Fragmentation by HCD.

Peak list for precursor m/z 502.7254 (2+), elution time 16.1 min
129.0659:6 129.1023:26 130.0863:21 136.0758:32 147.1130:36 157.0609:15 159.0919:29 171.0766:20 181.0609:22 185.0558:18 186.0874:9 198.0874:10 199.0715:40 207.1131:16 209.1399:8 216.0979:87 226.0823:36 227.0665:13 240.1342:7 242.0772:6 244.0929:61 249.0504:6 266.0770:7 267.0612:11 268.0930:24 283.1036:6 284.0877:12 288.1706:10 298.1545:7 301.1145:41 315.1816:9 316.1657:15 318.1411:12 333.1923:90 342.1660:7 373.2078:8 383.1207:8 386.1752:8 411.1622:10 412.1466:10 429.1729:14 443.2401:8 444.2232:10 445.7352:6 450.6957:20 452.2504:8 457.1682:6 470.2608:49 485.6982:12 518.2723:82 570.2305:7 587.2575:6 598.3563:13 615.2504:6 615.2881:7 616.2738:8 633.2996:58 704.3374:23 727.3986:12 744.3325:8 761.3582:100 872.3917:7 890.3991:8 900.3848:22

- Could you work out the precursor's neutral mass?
  1003.436 Da, the result of (m/z minus 1.00728) times 2.

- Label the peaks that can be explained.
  {"y1 +K": 147.11, "y2 +W": 333.19, "y4 +GQ": 518.27, "y5 +D": 633.30, "y6 +A": 704.34, "y7 +G": 761.36, "y8 +E": 890.40, "b2 +NE": 244.09, "b3 +G": 301.11, "y1-H2O": 129.10, "y1-NH3": 130.09, "y2-H2O": 315.18, "y2-NH3": 316.17, "y3-H2O": 443.24, "y3-NH3": 444.22, "y5-H2O": 615.29, "y5-NH3": 616.27, "y7-NH3": 744.33, "y8-H2O": 872.39, "b2-H2O": 226.08, "b2-NH3": 227.07, "b3-H2O": 283.10, "b3-NH3": 284.09, "a2": 216.10, "int. GA": 129.07, "int. GQ": 186.09, "W immonium": 159.09}

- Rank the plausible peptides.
  NEGADGQWK - confident, 99%